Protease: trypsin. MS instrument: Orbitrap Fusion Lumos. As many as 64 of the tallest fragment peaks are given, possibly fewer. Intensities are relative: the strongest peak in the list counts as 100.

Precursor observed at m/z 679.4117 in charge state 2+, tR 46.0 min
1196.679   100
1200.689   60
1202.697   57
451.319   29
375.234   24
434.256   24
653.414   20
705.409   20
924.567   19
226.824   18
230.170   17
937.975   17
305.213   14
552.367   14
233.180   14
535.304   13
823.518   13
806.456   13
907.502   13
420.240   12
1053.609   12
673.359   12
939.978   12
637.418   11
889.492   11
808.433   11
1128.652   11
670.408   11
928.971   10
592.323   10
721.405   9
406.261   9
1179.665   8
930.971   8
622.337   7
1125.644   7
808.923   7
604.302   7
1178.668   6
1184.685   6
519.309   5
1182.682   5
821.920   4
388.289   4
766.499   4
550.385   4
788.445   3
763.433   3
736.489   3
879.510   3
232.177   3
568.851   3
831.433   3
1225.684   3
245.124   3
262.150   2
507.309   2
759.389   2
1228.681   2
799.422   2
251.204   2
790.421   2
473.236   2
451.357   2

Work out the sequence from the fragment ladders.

Precursor (2+) at m/z 679.4117: neutral mass 1356.809 Da.

We read the y series from the C-terminus, starting from water plus a proton (19.018):
y1 451.319: +432.301 = K(+304.21)
y2 552.367: +101.048 = T
y3 653.414: +101.047 = T
y4 766.499: +113.085 = L/I
y5 823.518: +57.019 = G
y6 924.567: +101.049 = T
From the final y ion to the full peptide (MH+): 433.25 = E with the terminal +304.21

b series, N-terminal residue first, counted from a proton (1.007):
b1 434.256: +433.249 = E with the terminal +304.21
b2 535.304: +101.048 = T
b3 592.323: +57.019 = G
b4 705.409: +113.086 = L/I
b5 806.456: +101.047 = T
b6 907.502: +101.046 = T
Last b -> MH+ - H2O (whole peptide): 432.30 = K(+304.21)

[TMTpro]-ETGLTTK[TMTpro] is the matched peptide, and its calculated mass is 1356.811 Da. These steps cannot tell L from I.

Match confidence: 0.99
Interpreted peaks: y1 at 451.32 | b1 at 434.26 | y3 at 653.41 | b4 at 705.41 | y6 at 924.57 | intact tag at 305.21 | y2 at 552.37 | b2 at 535.30 | y5 at 823.52 | b5 at 806.46 | b6 at 907.50 | b6-H2O at 889.49 | precursor-H2O^2 at 670.41 | b3 at 592.32 | a1 at 406.26 | y4 at 766.50 | b5-H2O at 788.45 | a6 at 879.51 | a2 at 507.31